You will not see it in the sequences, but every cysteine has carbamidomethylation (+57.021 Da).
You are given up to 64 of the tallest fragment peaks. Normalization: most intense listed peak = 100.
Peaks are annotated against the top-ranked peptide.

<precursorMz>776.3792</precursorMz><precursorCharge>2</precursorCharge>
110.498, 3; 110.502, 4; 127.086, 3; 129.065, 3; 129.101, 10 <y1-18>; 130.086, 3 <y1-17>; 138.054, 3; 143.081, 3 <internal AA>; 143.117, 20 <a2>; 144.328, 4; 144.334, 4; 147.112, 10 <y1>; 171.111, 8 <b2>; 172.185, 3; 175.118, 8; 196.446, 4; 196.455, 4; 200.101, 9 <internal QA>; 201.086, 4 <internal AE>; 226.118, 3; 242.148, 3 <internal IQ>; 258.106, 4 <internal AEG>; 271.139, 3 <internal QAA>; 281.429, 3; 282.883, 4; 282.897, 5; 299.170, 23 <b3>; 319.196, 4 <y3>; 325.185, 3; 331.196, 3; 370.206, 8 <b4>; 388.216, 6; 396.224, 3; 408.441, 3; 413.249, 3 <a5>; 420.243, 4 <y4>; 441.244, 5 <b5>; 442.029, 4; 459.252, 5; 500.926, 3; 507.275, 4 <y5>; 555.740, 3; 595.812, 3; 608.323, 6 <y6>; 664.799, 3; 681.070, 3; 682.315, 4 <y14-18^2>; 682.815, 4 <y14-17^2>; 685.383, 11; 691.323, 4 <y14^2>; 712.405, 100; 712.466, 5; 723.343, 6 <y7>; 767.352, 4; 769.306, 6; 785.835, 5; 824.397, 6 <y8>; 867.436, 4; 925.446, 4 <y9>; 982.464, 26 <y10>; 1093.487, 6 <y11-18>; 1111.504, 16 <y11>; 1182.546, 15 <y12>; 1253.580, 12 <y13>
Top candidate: GIQAAEGTTDTSTTAK, firm, 99%
Mods: none
Elemental formula: C62H106N18O28
Monoisotopic mass: 1550.7424 Da
Intensity explained: 51%
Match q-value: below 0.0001
Protein: Mitogen-activated protein kinase (MAPK7, A0A671YGZ2)
Protein positions: 35-50
Species: Sparus aurata
Neutral mass: 1550.744 Da
Order taken from the database: G1-I2, T14-A15

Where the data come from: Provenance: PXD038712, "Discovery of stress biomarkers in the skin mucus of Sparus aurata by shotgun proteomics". Sample species: Sparus aurata. Sample conditions: material: skin mucus; treatment: hypoxia. The proteins had been digested by trypsin. The peptides were measured on Q Exactive.